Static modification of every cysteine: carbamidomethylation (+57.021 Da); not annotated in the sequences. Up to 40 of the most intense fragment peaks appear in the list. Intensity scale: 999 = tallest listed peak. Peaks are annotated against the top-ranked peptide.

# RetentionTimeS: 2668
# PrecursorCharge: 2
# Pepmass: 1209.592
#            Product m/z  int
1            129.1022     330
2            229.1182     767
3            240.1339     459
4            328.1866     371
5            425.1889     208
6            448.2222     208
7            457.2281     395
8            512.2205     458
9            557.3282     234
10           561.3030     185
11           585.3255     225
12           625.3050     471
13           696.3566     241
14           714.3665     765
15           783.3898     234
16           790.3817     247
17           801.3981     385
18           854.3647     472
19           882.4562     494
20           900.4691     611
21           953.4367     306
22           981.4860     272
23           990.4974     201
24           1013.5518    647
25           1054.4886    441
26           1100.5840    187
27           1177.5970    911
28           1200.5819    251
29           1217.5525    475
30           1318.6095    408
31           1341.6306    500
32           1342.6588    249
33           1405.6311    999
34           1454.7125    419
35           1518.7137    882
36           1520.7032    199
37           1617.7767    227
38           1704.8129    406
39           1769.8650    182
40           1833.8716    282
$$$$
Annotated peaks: y_3 at 425.1889; y_4 at 512.2205; y_5 at 625.3050; y_8 at 953.4367; y_9 at 1054.4886; y_10 at 1217.5525; y_11 at 1318.6095; y_12 at 1405.6311; y_13 at 1518.7137; y_14 at 1617.7767; y_15 at 1704.8129; y_16 at 1833.8716; y_17^2 at 981.4860; b_2 at 229.1182; b_3 at 328.1866; b_4 at 457.2281; b_5 at 585.3255; b_6 at 714.3665; b_7 at 801.3981; b_8 at 900.4691; b_9 at 1013.5518; b_10 at 1100.5840; y_1-H2O at 129.1022; y_4-CH4SO at 448.2222; y_5-CH4SO at 561.3030; y_7-CH4SO at 790.3817; y_9-CH4SO at 990.4974; y_12-CH4SO at 1341.6306; y_13-CH4SO at 1454.7125; y_16-CH4SO at 1769.8650; b_6-H2O at 696.3566; b_7-H2O at 783.3898; b_8-H2O at 882.4562; a_5 at 557.3282; precursor-CH4SO^2 at 1177.5970; precursor-H2O^2 at 1200.5819
Call: VEVEKESVLSTYTVNDLSMM[+15.9949]K
Estimated confidence: 0.65
Other contenders: VEVEKESVLSTYTVNDLSM[+15.9949]MK, 0.35
The site of the modification is ambiguous.
From protein: Carnosine N-methyltransferase (CARNMT1, Q8N4J0)
Neutral mass: 2417.169 Da

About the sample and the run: Taxonomy: Homo sapiens. The proteins underwent trypsin digestion. Peptides were fragmented with HCD.